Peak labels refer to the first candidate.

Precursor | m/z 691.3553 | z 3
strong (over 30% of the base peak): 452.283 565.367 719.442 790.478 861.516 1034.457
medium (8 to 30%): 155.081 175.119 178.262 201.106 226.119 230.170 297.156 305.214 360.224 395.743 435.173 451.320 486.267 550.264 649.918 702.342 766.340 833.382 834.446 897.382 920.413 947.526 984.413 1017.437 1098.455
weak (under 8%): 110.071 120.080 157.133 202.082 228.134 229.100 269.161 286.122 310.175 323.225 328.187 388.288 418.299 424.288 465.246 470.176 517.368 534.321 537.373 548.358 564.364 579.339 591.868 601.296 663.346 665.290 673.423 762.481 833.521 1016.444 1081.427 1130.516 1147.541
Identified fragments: 120.080 is immonium F | 155.081 is internal-PG | 175.119 is y1 | 202.082 is internal-NS | 226.119 is internal-PGA | 228.134 is internal-LN | 297.156 is internal-PGAA | 305.214 is tag ion | 424.288 is a1 | 452.283 is b1 | 486.267 is y4-CH4SO | 537.373 is a2 | 550.264 is y4 | 565.367 is b2 | 601.296 is y5-CH4SO | 665.290 is y5 | 702.342 is y6-CH4SO | 719.442 is b4 | 762.481 is a5 | 766.340 is y6 | 790.478 is b5 | 833.382 is y7-CH4SO | 833.521 is a6 | 861.516 is b6 | 897.382 is y7 | 920.413 is y8-CH4SO | 984.413 is y8 | 1034.457 is y9-CH4SO | 1081.427 is y9-NH3 | 1098.455 is y9 | 1147.541 is y10-CH4SO
Peptide: [+304.2071]-FIPGAALNSMTDM[+15.9949]LDR, 99%
PTMs: a TMTpro tag on the N-terminus and oxidation on M13 | Theoretical neutral mass: 2071.0403 Da | Precursor error: +1.8 ppm | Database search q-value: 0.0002 | Source protein: Isoleucine--tRNA ligase, mitochondrial (Iars2, Q8BIJ6) | Location: 501-516 | Neutral mass: 2071.044 Da

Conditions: Sampled organism(s): Mus musculus. Protease used: trypsin. How were the spectra acquired? On Orbitrap Fusion Lumos, using HCD.